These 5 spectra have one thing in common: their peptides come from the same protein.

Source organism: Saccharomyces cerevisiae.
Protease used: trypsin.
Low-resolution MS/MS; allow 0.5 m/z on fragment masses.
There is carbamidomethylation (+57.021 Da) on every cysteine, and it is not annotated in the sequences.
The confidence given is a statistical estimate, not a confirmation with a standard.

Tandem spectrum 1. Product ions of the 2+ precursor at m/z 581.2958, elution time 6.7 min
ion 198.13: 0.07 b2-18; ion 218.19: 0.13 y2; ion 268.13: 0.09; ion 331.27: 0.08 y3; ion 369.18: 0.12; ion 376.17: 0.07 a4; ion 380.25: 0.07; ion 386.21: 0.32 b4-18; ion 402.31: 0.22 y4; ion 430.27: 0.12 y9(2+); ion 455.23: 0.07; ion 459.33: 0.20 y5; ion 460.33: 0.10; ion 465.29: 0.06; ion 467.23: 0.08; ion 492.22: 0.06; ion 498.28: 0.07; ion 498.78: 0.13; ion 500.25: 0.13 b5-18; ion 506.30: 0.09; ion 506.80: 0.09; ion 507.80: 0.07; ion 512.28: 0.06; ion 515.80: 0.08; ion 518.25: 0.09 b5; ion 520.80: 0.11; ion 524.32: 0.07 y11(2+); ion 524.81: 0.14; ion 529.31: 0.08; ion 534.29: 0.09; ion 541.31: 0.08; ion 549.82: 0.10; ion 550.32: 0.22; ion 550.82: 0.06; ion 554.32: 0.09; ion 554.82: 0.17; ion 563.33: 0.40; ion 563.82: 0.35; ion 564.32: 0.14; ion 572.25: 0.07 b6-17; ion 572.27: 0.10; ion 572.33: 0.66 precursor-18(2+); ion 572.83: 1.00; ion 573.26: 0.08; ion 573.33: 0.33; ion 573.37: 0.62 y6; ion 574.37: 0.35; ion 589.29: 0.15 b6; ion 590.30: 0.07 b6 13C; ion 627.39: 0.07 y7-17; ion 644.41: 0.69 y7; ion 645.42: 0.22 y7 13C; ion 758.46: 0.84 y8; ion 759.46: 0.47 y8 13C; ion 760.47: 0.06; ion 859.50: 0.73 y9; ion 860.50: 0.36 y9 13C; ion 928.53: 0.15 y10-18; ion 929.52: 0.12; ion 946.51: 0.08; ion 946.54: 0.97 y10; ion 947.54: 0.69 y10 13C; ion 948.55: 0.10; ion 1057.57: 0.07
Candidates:
1) NTSTNANGAIAK - 99%

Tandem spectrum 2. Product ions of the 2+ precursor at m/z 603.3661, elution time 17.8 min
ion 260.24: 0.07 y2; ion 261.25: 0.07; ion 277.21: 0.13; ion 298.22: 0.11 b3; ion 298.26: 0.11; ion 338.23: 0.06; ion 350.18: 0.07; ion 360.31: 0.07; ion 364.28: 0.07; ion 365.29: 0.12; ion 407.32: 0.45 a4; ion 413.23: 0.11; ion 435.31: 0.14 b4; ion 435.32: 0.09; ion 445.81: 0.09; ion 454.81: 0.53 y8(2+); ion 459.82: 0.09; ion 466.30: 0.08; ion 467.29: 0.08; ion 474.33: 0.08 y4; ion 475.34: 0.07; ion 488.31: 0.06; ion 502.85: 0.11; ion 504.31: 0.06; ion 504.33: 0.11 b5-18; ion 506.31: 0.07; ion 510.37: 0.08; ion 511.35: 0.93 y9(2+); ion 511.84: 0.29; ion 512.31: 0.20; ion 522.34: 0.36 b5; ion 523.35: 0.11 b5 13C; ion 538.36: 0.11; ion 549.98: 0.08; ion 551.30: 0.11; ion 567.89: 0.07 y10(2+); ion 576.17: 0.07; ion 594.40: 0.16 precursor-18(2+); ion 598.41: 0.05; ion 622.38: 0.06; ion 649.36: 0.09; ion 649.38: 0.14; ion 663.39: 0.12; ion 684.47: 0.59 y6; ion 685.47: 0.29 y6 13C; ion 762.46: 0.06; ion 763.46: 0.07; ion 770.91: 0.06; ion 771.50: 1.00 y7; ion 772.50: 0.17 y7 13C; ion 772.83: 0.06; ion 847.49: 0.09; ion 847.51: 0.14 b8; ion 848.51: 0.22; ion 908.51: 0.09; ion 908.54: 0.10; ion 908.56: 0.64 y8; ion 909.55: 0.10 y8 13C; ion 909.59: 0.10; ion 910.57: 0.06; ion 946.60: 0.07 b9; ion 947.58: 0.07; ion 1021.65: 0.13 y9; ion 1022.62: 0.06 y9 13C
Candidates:
1) AIIHSPIDVLK - 99%

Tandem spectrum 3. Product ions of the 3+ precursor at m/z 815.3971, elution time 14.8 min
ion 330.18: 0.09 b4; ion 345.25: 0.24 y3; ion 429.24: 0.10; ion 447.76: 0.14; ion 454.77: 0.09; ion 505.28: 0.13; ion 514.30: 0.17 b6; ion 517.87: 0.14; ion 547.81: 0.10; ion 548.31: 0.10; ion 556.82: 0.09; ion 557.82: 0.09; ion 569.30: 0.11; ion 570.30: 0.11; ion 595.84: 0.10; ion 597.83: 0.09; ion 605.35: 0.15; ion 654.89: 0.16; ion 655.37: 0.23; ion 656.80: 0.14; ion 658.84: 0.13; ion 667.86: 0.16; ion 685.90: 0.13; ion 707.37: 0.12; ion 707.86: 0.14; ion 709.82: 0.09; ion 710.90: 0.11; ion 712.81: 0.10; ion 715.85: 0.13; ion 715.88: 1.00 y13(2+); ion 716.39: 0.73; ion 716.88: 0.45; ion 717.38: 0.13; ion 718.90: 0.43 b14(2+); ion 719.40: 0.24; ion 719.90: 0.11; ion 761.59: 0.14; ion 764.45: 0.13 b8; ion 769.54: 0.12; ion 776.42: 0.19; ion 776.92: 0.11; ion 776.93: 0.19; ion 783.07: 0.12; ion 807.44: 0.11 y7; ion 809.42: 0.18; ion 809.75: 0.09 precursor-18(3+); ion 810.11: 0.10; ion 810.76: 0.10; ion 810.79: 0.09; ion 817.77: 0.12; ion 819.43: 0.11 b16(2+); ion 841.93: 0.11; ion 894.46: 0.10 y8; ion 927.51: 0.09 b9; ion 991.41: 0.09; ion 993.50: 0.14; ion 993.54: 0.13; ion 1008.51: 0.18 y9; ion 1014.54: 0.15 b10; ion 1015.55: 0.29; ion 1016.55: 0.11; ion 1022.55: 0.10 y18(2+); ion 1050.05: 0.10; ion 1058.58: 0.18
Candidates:
1) GSNAAIIHYSPPVENSSM[Oxidation]IDPTK - 99%

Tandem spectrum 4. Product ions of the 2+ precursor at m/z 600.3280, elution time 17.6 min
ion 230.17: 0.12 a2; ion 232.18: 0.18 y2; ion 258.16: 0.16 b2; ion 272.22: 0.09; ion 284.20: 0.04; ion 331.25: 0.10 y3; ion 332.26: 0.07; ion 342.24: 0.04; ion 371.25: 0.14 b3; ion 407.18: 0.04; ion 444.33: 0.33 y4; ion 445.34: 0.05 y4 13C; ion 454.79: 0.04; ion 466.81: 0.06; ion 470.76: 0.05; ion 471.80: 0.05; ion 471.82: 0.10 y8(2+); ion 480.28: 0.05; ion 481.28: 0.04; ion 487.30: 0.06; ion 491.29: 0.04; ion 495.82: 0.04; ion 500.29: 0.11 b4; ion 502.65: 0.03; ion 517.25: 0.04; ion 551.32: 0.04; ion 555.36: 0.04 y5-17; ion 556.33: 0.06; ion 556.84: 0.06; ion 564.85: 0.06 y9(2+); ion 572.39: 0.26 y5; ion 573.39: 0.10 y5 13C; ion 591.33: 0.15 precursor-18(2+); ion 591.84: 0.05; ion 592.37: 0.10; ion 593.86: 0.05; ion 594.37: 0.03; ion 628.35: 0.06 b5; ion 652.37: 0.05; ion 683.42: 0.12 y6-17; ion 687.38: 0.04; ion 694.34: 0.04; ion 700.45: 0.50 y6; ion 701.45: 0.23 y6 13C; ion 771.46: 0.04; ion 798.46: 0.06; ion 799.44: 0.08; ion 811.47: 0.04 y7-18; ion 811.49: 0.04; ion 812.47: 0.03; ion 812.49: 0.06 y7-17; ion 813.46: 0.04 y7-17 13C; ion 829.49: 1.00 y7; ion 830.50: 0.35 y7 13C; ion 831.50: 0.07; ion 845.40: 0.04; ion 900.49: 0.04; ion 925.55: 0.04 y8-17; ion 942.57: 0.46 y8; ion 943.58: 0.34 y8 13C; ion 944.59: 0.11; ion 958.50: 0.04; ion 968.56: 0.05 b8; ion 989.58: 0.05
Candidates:
1) AWLEQQLVGR - 99%

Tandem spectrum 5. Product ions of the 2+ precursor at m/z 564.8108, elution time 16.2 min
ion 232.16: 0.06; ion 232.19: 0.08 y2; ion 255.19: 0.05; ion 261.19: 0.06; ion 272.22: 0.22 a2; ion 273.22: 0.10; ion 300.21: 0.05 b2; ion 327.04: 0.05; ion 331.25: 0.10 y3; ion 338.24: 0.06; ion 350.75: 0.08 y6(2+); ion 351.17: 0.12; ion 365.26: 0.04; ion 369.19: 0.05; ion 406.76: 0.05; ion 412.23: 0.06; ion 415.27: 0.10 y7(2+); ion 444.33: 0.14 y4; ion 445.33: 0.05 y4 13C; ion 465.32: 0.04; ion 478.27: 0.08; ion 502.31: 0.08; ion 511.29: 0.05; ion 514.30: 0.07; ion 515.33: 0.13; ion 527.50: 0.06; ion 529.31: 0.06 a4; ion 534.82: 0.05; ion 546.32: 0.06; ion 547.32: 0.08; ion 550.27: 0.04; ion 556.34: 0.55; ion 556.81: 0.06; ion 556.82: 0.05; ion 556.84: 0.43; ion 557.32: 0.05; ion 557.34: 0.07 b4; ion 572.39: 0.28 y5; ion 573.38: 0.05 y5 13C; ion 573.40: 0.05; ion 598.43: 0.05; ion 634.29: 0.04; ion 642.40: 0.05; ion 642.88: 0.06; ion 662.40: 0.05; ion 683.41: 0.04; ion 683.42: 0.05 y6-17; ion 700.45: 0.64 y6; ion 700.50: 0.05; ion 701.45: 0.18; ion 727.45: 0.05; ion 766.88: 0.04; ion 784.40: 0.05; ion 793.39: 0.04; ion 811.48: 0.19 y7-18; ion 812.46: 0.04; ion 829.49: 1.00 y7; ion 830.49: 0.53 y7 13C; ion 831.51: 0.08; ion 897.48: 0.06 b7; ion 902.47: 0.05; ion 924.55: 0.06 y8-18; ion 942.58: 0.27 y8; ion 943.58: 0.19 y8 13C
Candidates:
1) WLEQQLVGR - 99%

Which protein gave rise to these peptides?
Putative Xaa-Pro aminopeptidase FRA1 (FRA1, Q07825).

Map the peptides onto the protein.
NTSTNANGAIAK (424-435), AIIHSPIDVLK (443-453), AWLEQQLVGR (480-489), WLEQQLVGR (481-489), GSNAAIIHYSPPVENSSMIDPTK (524-546).

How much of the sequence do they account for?
Residue count: 56 covered of 749 total (7%).